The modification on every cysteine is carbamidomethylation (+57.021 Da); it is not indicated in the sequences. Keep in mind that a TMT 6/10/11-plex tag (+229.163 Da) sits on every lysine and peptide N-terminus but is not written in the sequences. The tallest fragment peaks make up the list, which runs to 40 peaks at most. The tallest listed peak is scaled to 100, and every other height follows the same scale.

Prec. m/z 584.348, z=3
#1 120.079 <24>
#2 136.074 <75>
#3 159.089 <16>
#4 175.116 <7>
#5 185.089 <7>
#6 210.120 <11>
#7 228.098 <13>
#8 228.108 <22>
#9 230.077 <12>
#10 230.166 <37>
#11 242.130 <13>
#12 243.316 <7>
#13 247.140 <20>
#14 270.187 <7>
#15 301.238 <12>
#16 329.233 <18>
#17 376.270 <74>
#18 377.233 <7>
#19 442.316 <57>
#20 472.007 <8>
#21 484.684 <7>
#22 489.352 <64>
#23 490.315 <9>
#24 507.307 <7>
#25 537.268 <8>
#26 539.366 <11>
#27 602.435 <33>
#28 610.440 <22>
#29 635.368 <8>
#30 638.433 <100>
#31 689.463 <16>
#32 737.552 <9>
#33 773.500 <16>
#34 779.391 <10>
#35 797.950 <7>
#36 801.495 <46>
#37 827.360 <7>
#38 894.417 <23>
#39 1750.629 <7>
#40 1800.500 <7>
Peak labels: [(376.270, "y1 +K"), (489.352, "y2 +L"), (602.435, "y3 +L"), (689.463, "y4 +S"), (329.233, "b1 +V"), (442.316, "b2 +L"), (539.366, "b3 +P"), (638.433, "b4 +V"), (801.495, "b5 +Y"), (301.238, "a1"), (610.440, "a4"), (773.500, "a5"), (136.074, "immonium Y"), (230.166, "whole tag")]
Rank 1: VLPVYM[Oxidation]NSLLK
Confidence in the match: confident
Runners-up: none
Modifications: oxidation on M6
Chemical formula: C76[13C]8H141N15[15N]2O20S
Theoretical neutral mass: 1750.0469 Da
Matched intensity: 67%
Species: Mus musculus

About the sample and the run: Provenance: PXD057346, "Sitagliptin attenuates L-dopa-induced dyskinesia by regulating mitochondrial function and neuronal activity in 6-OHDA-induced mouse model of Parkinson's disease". In terms of species, the sample is from Mus musculus. Experimental condition: run type: fraction series; material: striatum; mixed conditions: vehicle + L-dopa and sitagliptin + L-dopa; fraction: fraction 05. Protein cleavage by trypsin. The instrument was Orbitrap Exploris 240, and the fragmentation method was HCD.